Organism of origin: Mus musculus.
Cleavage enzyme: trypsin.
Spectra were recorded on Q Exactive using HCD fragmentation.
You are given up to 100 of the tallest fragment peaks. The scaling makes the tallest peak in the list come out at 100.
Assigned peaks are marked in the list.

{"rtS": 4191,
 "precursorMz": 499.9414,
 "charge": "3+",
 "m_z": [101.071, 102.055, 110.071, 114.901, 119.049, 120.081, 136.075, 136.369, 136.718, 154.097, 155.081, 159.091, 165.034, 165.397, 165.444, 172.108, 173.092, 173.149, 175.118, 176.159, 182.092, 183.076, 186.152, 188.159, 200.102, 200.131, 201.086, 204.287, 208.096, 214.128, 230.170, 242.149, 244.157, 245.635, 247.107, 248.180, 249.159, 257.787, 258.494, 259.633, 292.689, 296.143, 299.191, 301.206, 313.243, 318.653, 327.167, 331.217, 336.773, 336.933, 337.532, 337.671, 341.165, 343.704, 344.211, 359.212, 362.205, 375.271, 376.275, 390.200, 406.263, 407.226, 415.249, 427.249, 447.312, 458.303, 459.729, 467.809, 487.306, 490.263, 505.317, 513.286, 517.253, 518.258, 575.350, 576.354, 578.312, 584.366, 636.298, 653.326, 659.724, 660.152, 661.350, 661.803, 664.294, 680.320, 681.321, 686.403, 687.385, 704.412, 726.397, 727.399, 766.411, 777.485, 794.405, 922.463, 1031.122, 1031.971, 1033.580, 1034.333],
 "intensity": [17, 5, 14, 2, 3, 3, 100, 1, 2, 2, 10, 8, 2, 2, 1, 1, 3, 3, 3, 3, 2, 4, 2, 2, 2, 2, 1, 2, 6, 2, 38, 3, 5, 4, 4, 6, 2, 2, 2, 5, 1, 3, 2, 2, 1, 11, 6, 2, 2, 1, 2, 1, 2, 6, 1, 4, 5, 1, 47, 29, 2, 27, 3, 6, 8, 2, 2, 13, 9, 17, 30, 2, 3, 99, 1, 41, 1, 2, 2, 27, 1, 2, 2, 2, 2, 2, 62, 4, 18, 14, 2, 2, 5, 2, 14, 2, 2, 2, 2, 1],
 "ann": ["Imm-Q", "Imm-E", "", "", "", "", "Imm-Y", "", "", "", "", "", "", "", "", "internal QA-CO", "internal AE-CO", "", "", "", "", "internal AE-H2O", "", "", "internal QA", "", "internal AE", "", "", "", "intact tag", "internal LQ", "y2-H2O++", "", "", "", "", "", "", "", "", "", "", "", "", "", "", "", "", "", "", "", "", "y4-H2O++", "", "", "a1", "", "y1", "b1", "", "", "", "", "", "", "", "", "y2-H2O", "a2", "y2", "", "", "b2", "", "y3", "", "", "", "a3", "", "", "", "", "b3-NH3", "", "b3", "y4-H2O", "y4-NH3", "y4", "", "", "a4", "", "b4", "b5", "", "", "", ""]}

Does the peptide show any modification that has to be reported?
Yes, specifically a TMT 6/10/11-plex tag on the N-terminus, carbamidomethylation on C1 and a TMT 6/10/11-plex tag on K8.

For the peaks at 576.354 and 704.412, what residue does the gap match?
The observed gap, 128.058, agrees with the residue mass of glutamine (Q), 128.059.

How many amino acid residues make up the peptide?
The peptide has 8 residues.

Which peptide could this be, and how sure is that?
  (tmt)-C(cam)QYLQAEK(tmt) | almost certain, 99%

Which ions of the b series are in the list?
b1, b2, b3, b4 and b5.

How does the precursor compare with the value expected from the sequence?
Against the calculated m/z of 499.9427, the error is -2.6 ppm.